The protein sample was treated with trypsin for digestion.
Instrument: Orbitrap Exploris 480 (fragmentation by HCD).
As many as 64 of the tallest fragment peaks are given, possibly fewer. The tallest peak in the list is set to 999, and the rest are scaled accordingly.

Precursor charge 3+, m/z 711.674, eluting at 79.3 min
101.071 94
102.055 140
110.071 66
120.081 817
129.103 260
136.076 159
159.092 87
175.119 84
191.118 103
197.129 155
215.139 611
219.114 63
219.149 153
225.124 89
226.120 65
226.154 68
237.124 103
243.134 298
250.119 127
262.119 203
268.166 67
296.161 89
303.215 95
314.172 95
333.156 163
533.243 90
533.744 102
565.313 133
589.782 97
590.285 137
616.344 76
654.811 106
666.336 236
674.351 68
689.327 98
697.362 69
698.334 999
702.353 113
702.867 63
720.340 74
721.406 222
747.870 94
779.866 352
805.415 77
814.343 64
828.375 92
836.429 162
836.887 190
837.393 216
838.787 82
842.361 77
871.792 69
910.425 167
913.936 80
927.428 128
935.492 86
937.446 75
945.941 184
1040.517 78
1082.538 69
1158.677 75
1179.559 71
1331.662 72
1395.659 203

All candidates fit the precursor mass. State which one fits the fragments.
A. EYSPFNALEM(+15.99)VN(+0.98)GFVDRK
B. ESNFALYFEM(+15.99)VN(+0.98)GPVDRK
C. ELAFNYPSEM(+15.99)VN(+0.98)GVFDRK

Answer: C (ELAFNYPSEM(+15.99)VN(+0.98)GVFDRK).

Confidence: very high, 98%
Peak annotations: 303.215 [y2], 565.313 [y4], 721.406 [y6], 836.429 [y7], 935.492 [y8], 1082.538 [y9], 1395.659 [y12], 698.334 [y12(2+)], 779.866 [y13(2+)], 836.887 [y14(2+)], 910.425 [y15(2+)], 945.941 [y16(2+)], 243.134 [b2], 314.172 [b3], 129.103 [y1-H2O], 1331.662 [y12-CH4SO], 666.336 [y12-CH4SO(2+)], 689.327 [y12-H2O(2+)], 747.870 [y13-CH4SO(2+)], 828.375 [y14-NH3(2+)], 913.936 [y16-CH4SO(2+)], 225.124 [b2-H2O], 296.161 [b3-H2O], 720.340 [b6-H2O], 102.055 [a1], 215.139 [a2], 191.118 [internal-AF-CO], 219.114 [internal-AF], 262.119 [internal-FN], 333.156 [internal-AFN], 120.081 [immonium F], 136.076 [immonium Y], 837.393 [y14(2+) isotope]